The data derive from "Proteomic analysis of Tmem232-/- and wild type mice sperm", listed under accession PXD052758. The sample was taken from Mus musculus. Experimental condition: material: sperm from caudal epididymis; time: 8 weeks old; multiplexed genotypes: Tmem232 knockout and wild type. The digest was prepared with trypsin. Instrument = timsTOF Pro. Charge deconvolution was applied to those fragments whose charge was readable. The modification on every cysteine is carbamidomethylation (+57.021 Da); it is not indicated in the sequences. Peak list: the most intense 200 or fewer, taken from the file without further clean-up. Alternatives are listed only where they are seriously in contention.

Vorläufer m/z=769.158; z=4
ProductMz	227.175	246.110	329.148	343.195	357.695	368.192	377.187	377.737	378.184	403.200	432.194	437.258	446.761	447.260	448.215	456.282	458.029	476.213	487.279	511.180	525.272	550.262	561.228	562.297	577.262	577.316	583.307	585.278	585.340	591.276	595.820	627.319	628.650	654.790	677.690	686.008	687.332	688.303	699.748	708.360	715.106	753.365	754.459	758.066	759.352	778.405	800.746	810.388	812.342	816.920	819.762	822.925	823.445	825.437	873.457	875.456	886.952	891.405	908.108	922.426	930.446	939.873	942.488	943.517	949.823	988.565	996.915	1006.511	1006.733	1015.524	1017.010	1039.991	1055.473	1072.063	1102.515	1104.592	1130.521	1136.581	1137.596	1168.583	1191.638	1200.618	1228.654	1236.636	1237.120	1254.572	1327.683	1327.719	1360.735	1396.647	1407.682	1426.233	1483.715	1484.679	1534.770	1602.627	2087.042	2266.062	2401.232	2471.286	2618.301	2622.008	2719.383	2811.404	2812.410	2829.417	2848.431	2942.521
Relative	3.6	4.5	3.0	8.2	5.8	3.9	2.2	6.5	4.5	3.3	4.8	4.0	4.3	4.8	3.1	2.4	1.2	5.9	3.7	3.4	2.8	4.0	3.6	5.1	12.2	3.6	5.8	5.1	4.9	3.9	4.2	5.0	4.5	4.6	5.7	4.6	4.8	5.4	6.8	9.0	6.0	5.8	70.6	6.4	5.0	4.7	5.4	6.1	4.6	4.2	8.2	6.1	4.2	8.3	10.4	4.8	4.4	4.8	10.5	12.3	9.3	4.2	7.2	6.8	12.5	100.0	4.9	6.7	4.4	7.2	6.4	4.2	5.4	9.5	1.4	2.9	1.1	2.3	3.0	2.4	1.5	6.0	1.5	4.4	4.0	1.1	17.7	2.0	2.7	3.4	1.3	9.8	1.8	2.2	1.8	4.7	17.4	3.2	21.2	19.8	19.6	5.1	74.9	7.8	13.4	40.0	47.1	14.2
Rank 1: LIQTFAEQIFHTGFIHSDPHPGNVLVR
Match confidence: secure
Elemental formula: C142H213N39O38
Calculated monoisotopic mass: 3072.5934 Da
Matched intensity: 50%
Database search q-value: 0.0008
Peak annotations: 227.175 is b2, 329.148 is int AEQ, 368.192 is int PGNV, 377.737 is y7 2+, 456.282 is b4, 476.213 is int FAEQ, 585.340 is b5-H2O, 595.820 is y11 2+, 754.459 is y7, 800.746 is y21 3+, 822.925 is y15 2+, 873.457 is y16 2+, 942.488 is b16 2+, 949.823 is y25 3+, 988.565 is y9, 1006.511 is y18-H2O 2+, 1015.524 is y18 2+, 1072.063 is y19 2+, 1191.638 is b10, 1200.618 is y21 2+, 1327.683 is y12, 2471.286 is y22, 2618.301 is y23, 2719.383 is y24, 2829.417 is y25-H2O, 2942.521 is y26-H2O